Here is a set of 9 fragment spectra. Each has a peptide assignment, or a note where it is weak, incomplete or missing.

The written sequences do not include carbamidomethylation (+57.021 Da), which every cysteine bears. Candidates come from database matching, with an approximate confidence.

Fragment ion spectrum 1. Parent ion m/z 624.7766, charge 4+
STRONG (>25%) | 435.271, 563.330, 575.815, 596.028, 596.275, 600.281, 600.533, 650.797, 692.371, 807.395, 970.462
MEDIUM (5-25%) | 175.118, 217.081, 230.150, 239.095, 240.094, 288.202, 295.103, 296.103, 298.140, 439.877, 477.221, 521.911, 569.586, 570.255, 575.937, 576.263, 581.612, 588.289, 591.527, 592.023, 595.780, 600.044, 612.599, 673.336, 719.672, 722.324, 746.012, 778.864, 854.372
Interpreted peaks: nothing assigned
Proposed peptide: unassigned

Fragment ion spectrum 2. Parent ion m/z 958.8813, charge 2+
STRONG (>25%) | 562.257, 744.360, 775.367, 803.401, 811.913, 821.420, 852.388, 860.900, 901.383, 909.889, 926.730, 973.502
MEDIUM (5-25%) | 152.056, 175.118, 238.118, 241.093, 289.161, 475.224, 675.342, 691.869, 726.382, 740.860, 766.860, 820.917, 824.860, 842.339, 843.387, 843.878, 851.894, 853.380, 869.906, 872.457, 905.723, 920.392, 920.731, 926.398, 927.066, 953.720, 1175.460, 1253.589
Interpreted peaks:
* 562.257 = y5
* 744.360 = y7-H3PO4
* 909.889 = precursor-H3PO4^2
* 973.502 = y9-H3PO4
* 842.339 = y7
* 475.224 = y4
* 675.342 = y6
* 289.161 = y2
* 241.093 = b3-H3PO4
* 872.457 = y8-H3PO4
* 740.860 = y13-H3PO4^2
* 175.118 = y1
* 1253.589 = y11-H3PO4
Proposed peptide: NGS[+79.9663]INS[+79.9663]LTKS[+79.9663]ISGENR - 95%
Calculated mass: 1915.7479 Da
Mass error: +0.1 ppm

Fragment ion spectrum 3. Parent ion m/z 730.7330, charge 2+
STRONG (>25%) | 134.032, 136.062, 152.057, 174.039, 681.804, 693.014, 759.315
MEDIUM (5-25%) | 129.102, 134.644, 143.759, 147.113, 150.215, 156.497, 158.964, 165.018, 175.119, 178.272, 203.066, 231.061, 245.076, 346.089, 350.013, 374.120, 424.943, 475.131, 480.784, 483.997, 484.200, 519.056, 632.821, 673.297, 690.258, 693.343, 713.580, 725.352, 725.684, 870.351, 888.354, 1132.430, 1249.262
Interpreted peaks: nothing assigned
Proposed peptide: none found

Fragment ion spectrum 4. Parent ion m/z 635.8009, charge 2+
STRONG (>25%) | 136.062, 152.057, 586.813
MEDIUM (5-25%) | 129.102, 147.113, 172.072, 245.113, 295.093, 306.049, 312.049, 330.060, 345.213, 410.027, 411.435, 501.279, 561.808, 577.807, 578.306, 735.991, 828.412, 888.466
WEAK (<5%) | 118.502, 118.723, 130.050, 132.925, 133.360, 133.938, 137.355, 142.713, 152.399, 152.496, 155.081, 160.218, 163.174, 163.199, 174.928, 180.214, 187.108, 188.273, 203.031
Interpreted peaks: nothing assigned
Proposed peptide: no peptide assigned

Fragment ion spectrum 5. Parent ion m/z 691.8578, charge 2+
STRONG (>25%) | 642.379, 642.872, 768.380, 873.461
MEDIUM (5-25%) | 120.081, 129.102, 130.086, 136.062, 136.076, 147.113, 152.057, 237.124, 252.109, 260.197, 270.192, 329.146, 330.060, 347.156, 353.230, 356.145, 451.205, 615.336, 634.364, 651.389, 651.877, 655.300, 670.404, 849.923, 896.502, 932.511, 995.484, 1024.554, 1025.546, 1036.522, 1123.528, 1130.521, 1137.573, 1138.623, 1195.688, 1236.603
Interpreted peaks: nothing assigned
Proposed peptide: unknown

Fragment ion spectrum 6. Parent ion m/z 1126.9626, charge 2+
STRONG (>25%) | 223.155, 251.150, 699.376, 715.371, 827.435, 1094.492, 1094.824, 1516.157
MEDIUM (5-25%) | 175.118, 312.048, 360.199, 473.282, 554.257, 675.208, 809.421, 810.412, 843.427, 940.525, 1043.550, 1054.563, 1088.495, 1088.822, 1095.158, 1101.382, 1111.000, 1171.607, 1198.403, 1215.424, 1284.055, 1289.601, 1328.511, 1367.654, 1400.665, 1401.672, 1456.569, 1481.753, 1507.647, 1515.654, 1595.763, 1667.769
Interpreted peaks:
* 699.376 = y6
* 827.435 = y7
* 473.282 = y4
* 1328.511 = b12-H3PO4
* 810.412 = y7-NH3
* 1054.563 = y9
* 1367.654 = y12-H3PO4
* 1215.424 = b11-H3PO4
* 1101.382 = b10-H3PO4
* 360.199 = y3
* 1595.763 = y14-H3PO4
* 675.208 = b6
* 1456.569 = b13-H3PO4
* 940.525 = y8
* 809.421 = y7-H2O
Proposed peptide: ADDEEDLS[+79.9663]DENIQPELRGQ - 99%
Calculated mass: 2251.9118 Da
Mass error: -0.5 ppm

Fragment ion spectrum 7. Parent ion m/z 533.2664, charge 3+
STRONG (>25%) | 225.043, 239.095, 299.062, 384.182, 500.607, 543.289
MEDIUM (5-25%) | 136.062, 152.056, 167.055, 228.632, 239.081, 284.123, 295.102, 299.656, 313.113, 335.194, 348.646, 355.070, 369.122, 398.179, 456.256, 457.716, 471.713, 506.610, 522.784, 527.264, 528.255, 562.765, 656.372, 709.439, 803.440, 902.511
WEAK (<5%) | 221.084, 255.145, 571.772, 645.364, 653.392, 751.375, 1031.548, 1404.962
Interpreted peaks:
* 500.607 = precursor-H3PO4^3
* 543.289 = y5
* 656.372 = y6
* 803.440 = y7
* 398.179 = b6^2
* 456.256 = y4
* 471.713 = b7^2
* 528.255 = b8^2
* 299.656 = b5-H3PO4^2
* 348.646 = b5^2
* 902.511 = y8
* 284.123 = b4^2
* 562.765 = b9-H2O^2
* 228.632 = y4^2
* 527.264 = precursor-H2O^3
* 522.784 = b9-H3PO4^2
* 1031.548 = y9
* 571.772 = b9^2
* 255.145 = y2-NH3
Proposed peptide: SRRS[+79.9663]EVFLSPSPR - 50%; alternatively S[+79.9663]RRSEVFLSPSPR - 50%

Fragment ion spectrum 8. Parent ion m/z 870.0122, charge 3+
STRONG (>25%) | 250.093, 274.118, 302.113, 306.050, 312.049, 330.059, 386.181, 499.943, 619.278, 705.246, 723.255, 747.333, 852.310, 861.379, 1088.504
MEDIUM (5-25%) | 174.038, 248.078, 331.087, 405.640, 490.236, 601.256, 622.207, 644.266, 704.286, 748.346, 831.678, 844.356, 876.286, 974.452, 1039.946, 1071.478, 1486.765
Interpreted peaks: nothing assigned
Proposed peptide: unassigned

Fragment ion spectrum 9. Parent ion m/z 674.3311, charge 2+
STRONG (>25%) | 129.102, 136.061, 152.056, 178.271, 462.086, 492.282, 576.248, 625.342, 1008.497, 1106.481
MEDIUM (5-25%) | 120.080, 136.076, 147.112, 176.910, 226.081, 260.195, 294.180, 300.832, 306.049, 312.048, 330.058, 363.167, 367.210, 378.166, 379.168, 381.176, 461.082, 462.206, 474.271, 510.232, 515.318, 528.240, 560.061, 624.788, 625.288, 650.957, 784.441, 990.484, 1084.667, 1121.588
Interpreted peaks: nothing assigned
Proposed peptide: no peptide assigned

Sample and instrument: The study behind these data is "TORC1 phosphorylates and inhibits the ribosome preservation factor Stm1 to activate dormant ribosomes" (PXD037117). Species listed for the study: Saccharomyces cerevisiae and Homo sapiens. MS used: Orbitrap Fusion Lumos.